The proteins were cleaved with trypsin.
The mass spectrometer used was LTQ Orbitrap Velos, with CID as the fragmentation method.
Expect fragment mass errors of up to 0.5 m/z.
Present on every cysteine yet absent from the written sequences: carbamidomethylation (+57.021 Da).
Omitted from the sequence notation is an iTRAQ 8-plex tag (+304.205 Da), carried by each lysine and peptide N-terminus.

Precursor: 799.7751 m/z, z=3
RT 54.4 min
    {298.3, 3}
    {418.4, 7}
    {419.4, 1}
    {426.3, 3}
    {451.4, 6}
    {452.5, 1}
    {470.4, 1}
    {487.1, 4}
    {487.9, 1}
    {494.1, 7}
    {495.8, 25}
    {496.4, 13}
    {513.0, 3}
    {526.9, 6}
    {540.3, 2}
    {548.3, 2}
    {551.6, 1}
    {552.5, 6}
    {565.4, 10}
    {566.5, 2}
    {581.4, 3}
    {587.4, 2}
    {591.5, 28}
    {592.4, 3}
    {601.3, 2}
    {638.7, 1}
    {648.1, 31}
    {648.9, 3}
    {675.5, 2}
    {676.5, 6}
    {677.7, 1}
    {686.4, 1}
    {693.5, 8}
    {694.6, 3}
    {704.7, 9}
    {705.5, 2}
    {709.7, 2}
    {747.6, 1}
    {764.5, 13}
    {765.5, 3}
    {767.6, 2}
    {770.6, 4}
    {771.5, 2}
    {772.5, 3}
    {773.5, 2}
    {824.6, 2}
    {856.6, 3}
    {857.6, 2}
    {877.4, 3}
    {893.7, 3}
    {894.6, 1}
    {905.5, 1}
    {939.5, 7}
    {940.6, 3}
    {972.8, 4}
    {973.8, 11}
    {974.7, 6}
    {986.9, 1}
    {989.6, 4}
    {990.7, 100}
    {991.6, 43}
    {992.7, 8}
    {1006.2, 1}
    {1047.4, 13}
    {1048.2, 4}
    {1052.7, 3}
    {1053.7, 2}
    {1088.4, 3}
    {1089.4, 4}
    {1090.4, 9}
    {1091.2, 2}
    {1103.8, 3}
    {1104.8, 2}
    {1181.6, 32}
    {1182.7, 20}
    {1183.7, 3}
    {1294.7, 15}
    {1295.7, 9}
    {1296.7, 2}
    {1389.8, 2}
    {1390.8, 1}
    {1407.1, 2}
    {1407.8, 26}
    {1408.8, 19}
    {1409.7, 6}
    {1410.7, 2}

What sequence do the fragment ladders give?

Taking the precursor at m/z 799.7751 with its charge of 3+, we get a neutral mass of 2396.303 Da.

Reading from the C-terminal end, the y series starts at water plus a proton (19.018):
y1 451.4: +432.4 = K(+304.21)
y2 565.4: +114.0 = N
y3 693.5: +128.1 = Q
y4 764.5: +71.0 = A
y5 893.7: +129.2 = E
y7 1103.8: +210.1 = a gap, perhaps L/I + P
Step from the last y ion to MH+: 1293.5 = an unresolved gap

Starting from a proton (1.007), the b series reads from the N-terminus:
b1 418.4: +417.4 = L/I with the terminal +304.21
b2 581.4: +163.0 = Y
b(n) 939.5: +358.1 = an unresolved gap
b(n) 1052.7: +113.2 = L/I
b(n) 1181.6: +128.9 = E
b(n) 1294.7: +113.1 = L/I
b(n) 1407.8: +113.1 = L/I

Joining the ladders at b 1407.8 and y 893.7: 96.8 = P

What the steps support is LY[gap 358.1]LELLPEAQNK; they leave the rest open. L stands for leucine or isoleucine, which have the same mass.

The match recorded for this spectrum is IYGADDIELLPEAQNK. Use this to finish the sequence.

GADD weighs 358.112, for the gap of 358.1.
Its calculated mass is 2396.305 Da, and the precursor gives 2396.303.

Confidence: confident
Fragment annotation: 451.4: y1, 565.4: y2, 693.5: y3, 764.5: y4, 893.7: y5, 495.8: y6(2+), 1103.8: y7, 552.5: y7(2+), 418.4: b1, 581.4: b2, 939.5: b6, 1052.7: b7, 1181.6: b8, 591.5: b8(2+), 1294.7: b9, 648.1: b9(2+), 1407.8: b10, 704.7: b10(2+), 676.5: y3-NH3, 990.7: y6 or y15(2+), 419.4: b1 13C, 452.5: y1 13C, 566.5: y2 13C, 677.7: y3-NH3 13C, 694.6: y3 13C, 765.5: y4 13C, 894.6: y5 13C, 940.6: b6 13C, 1053.7: b7 13C, 1104.8: y7 13C, 1182.7: b8 13C, 1295.7: b9 13C, 1408.8: b10 13C